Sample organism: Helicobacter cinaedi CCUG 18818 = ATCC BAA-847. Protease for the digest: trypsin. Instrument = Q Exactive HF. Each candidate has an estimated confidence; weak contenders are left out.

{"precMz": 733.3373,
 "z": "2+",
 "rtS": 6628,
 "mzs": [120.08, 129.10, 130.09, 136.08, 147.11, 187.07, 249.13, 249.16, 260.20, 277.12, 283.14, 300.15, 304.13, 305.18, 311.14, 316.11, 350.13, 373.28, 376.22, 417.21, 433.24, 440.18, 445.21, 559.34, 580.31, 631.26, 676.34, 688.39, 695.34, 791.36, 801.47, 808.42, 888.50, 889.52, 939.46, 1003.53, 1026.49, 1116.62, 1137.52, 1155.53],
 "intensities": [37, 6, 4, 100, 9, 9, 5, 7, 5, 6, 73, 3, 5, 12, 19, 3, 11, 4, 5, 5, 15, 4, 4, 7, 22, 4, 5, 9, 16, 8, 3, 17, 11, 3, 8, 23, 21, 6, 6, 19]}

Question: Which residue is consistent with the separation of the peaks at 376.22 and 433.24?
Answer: The residue mass of glycine (G) is 57.02, which matches the gap of 57.02.

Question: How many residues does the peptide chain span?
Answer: It contains 13 residues.

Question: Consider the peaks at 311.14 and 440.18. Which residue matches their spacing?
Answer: A gap of 129.04 fits glutamate (E), residue mass 129.04.

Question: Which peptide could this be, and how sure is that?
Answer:
- YFESMLDFGASAK: 0.99

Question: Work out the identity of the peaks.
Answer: Imm-Y = 136.08, a_2 = 283.14, Imm-F = 120.08, y_6 = 580.31, y_10 = 1026.49, b_2 = 311.14, y_11 = 1155.53, y_8 = 808.42, y_7 = 695.34, y_5 = 433.24, y_3 = 305.18, y_1 = 147.11, y_9 = 939.46, y_1-H2O = 129.10, internal FE = 277.12, y_11-H2O = 1137.52, y_4 = 376.22, b_3 = 440.18, y_1-NH3 = 130.09
Further peaks fit a co-eluting peptide: EGYIDSIEGEIIK (2+), giving b_2 = 187.07, y_2 = 260.20, b_3 = 350.13, y_3 = 373.28, y_5 = 559.34, y_6 = 688.39, y_7 = 801.47, y_8 = 888.50, y_9 = 1003.53, y_10 = 1116.62